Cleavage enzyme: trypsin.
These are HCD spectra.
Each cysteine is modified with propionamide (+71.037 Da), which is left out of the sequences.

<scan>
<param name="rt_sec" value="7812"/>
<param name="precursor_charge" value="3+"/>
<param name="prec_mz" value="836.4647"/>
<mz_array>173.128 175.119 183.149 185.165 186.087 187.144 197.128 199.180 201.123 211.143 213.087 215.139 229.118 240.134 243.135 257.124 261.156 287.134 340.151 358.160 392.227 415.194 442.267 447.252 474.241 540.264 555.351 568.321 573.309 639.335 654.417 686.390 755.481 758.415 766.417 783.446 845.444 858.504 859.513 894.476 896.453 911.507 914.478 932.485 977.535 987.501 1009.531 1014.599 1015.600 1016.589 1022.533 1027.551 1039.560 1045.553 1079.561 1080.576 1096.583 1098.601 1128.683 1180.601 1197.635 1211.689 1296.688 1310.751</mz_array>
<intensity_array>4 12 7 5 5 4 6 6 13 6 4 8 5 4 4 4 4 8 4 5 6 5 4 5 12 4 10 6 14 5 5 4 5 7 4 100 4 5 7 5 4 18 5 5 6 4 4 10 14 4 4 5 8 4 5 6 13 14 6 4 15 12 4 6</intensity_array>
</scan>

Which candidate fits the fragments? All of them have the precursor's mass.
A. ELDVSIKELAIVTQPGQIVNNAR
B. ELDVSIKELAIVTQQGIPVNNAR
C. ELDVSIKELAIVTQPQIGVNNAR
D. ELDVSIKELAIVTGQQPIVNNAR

ELDVSIKELAIVTGQQPIVNNAR (D).

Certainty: very high, 99%
Peak identities:
ion	m/z
y1	175.119
y4	474.241
y5	573.309
y6	686.390
y7	783.446
y7++	392.227
y8	911.507
y9	1039.560
y10	1096.583
y11	1197.635
y12	1296.688
b2	243.135
b3	358.160
b8	914.478
b9	1027.551
b10	1098.601
b11	1211.689
b12	1310.751
y7-NH3	766.417
y8-NH3	894.476
y9-NH3	1022.533
y10-NH3	1079.561
y11-NH3	1180.601
b3-H2O	340.151
b6-H2O	639.335
b10-H2O	1080.576
a2	215.139
int. SI-CO	173.128
int. PI-CO	183.149
int. GQ	186.087
int. SI	201.123
int. PI	211.143
int. LD	229.118
int. QQ	257.124
int. TGQ	287.134
int. TGQQ	415.194
int. KELA	442.267